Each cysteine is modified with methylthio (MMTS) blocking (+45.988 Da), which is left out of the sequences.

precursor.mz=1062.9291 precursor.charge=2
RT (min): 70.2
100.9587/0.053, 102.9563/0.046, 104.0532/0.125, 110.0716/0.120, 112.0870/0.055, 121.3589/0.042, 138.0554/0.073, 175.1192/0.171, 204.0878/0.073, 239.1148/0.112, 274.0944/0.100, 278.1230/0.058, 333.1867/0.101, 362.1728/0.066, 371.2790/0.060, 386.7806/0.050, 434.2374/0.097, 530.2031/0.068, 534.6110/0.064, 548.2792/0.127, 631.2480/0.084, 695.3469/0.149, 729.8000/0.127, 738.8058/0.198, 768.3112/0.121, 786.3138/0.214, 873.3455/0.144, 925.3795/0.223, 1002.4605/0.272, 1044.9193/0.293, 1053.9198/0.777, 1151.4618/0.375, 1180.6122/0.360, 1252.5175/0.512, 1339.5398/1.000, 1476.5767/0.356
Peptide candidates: {"GSMGGTGTHSTCGSYFNTGTR": "99%"}
Mods: only the fixed ones
Precursor mass error: -1.1 ppm
Bond coverage: 11 of 20
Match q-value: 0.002
Neutral mass: 2123.844 Da
Residues whose order the peaks leave open: G1-M3, G4-T8, G13-Y15, G19-T20
Interpreted peaks: y1 175.1192; y3 333.1867; y4 434.2374; y5 548.2792; y6 695.3469; y9 1002.4605; y10 1151.4618; y11 1252.5175; y12 1339.5398; y13 1476.5767; y13^2 738.8058; y18^2 925.3795; b9 786.3138; b10 873.3455; y13-H2O^2 729.8000; b7-H2O 530.2031; b8-H2O 631.2480; b9-H2O 768.3112; precursor-H2O^2 1053.9198; int TH 239.1148; immonium M 104.0532; immonium H 110.0716; immonium R-NH3 112.0870

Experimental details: Sample: Gallus gallus. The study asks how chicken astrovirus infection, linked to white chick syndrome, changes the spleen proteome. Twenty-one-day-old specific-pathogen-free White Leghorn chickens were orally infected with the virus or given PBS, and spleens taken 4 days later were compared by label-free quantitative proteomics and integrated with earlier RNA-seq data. Recorded for this sample: strain: specific-pathogen-free White Leghorn; material: spleen; time: 4 days post-infection. Enzyme used for proteolysis: trypsin. Instrument: Q Exactive.